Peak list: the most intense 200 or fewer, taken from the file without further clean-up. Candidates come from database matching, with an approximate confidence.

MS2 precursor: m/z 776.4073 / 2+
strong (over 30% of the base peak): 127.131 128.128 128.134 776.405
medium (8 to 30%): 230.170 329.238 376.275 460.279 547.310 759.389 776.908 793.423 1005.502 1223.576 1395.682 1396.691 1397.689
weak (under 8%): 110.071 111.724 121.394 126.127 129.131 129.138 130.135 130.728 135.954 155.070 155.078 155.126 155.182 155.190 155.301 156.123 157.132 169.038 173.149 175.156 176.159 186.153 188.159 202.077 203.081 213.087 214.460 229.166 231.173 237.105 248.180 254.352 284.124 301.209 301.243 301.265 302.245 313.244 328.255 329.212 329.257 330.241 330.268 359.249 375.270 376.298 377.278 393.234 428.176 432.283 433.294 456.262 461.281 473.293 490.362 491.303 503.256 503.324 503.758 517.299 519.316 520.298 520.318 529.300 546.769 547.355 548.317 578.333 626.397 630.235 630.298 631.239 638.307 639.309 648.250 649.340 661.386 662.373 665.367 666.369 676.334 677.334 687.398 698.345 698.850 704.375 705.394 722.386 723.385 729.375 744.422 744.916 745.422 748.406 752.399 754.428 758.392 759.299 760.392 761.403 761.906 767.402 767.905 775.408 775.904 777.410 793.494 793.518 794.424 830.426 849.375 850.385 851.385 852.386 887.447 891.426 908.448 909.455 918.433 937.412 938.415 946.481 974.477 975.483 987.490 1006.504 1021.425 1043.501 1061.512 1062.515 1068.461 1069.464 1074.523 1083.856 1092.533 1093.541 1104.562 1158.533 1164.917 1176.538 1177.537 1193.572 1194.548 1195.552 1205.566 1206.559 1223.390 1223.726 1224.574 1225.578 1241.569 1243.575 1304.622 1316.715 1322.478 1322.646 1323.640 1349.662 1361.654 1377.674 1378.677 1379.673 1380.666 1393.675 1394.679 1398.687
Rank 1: [TMT6plex]-VMSPDAGSSDK[TMT6plex]
Reliability: 0.99
Runners-up: none
Theoretical neutral mass: 1550.8016 Da
Error: -1.0 ppm
Intensity explained: 82%
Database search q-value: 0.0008
Precursor neutral mass: 1550.800 Da
Peaks accounted for: 126.127 reporter; 127.131 reporter; 128.128 reporter; 128.134 reporter; 129.131 reporter; 129.138 reporter; 130.135 reporter; 213.087 internal PD; 230.170 whole tag; 231.173 whole tag iso1; 284.124 internal PDA; 301.243 a1; 302.245 a1 iso1; 329.238 b1; 330.241 b1 iso1; 359.249 y1-NH3; 376.275 y1; 377.278 y1 iso1; 428.176 internal PDAGS; 432.283 a2; 460.279 b2; 461.281 b2 iso1; 473.293 y2-H2O; 491.303 y2; 503.256 y8^2; 503.758 y8^2 iso1; 519.316 a3; 520.318 a3 iso1; 529.300 b3-H2O; 546.769 y9^2; 547.310 b3; 548.317 b3 iso1; 578.333 y3; 665.367 y4; 666.369 y4 iso1; 704.375 y5-H2O; 722.386 y5; 723.385 y5 iso1; 759.389 b5; 760.392 b5 iso1; 767.402 prec-H2O^2; 767.905 prec-H2O^2 iso1; 776.405 prec^2; 776.908 prec^2 iso1; 777.410 prec^2 iso2; 793.423 y6; 794.424 y6 iso1; 830.426 b6; 887.447 b7; 891.426 y7-NH3; 908.448 y7; 909.455 y7 iso1; 946.481 a8; 974.477 b8; 975.483 b8 iso1; 987.490 y8-H2O; 1005.502 y8; 1006.504 y8 iso1; 1043.501 b9-H2O; 1061.512 b9; 1062.515 b9 iso1; 1074.523 y9-H2O; 1092.533 y9; 1093.541 y9 iso1; 1158.533 b10-H2O; 1176.538 b10; 1177.537 b10 iso1; 1205.566 y10-H2O; 1206.559 y10-H2O iso1; 1223.576 y10; 1224.574 y10 iso1; 1225.578 y10 iso2

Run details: The sample was sourced from Chryseobacterium sp. P567. Sample conditions: strain: WX1; material: cells; time: 24 h; medium: doxycycline degradation medium. The protein sample was treated with trypsin for digestion. Fragmentation: HCD; instrument: Orbitrap Exploris 480.